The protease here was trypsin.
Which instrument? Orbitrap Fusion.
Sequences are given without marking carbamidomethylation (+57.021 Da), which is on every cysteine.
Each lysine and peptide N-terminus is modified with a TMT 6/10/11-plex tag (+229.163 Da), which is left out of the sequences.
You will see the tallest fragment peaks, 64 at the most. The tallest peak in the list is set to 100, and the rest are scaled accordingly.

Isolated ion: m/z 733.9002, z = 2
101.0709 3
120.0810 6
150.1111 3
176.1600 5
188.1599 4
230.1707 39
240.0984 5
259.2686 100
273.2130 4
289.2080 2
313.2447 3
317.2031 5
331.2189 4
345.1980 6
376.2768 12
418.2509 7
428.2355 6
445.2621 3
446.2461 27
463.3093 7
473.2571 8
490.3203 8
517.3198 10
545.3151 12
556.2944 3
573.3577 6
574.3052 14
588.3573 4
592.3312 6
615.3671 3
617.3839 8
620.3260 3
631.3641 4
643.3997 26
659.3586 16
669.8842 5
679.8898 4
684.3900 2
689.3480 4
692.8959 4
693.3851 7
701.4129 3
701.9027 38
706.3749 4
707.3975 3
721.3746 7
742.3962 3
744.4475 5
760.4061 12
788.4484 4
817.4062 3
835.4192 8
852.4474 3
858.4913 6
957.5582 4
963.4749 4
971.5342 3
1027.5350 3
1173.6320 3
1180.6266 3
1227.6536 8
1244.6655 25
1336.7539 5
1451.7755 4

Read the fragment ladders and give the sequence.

Since the precursor at m/z 733.9002 has charge 2+, its neutral mass is 1465.786 Da.

y series from the C-terminal end, starting value H2O + H+ (19.018):
y1 376.2768: +357.2590 = K(+229.16)
y2 463.3093: +87.0325 = S
y4 707.3975: +244.0882 = a gap consistent with D + E, or M(+15.99) + P
End of the y ladder to MH+: 759.40 = an open gap

b series | from N-terminus | start H+ (1.007):
b1 317.2031: +316.1958 = S with the terminal +229.16
b2 446.2461: +129.0430 = E
b3 545.3151: +99.0690 = V
b4 659.3586: +114.0435 = N
b5 760.4061: +101.0475 = T

The steps fix SEVNT<gap 244.0882>SK, where a mass stands for residues that they leave open.

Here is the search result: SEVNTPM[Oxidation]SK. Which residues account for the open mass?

244.0882: PM[Oxidation], 244.088 by calculation
The peptide's calculated mass is 1465.785 Da.

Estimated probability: 99%
Ion assignments:
ion	m/z
y1	376.2768
y2	463.3093
y4	707.3975
b1	317.2031
b2	446.2461
b3	545.3151
b4	659.3586
b5	760.4061
y3-H2O	592.3312
y4-CH4SO	643.3997
y4-H2O^2	345.1980
y5-CH4SO	744.4475
y6-CH4SO	858.4913
y7-CH4SO	957.5582
b2-H2O	428.2355
b5-H2O	742.3962
b8-CH4SO	1027.5350
a1	289.2080
a2	418.2509
a3	517.3198
a4	631.3641
precursor-CH4SO^2	701.9027
cleaved tag	230.1707